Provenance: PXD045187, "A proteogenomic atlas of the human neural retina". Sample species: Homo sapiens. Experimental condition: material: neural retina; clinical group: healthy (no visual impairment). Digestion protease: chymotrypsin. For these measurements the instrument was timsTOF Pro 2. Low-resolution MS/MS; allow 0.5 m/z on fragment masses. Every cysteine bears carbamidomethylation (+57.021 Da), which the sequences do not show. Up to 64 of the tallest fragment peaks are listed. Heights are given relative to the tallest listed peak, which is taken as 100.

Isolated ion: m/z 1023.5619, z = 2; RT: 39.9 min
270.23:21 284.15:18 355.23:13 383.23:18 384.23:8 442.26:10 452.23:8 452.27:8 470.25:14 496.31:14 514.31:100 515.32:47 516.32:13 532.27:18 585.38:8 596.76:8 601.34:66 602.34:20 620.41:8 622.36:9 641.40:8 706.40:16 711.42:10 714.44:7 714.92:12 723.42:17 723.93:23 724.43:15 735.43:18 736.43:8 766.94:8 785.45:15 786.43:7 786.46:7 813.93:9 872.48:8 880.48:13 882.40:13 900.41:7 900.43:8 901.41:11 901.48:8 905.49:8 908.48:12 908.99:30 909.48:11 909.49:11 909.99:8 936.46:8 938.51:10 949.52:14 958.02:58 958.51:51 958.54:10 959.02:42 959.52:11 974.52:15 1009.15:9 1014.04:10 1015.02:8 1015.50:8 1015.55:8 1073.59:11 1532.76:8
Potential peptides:
1) RLPPGVDPAAVTSALSPEGVL (prob. 0.99)
Mods: none
Chemical formula: C91H152N24O29
Theoretical neutral mass: 2045.1157 Da
Bond coverage: 12 of 20
Protein: Heat shock protein beta-6 (HSPB6, O14558)
Residues: 122-142
Organism: Homo sapiens
Observed mass: 2045.109 Da
Order taken from the database: R1-L2, P3-V6, P8-A10, P17-G19
Ion assignments:
514.31  y5
601.34  y6
958.02  b20 2+
515.32  y5 iso1
270.23  b2
735.43  b7
723.42  b15 2+
785.45  y8
974.52  b10
496.31  y5-H2O
908.48  b19 2+
1073.59  b11
1532.76  b16
736.43  b7 iso1
766.94  b16 2+
872.48  y9
620.41  b6
786.43  y8 iso1
714.44  y7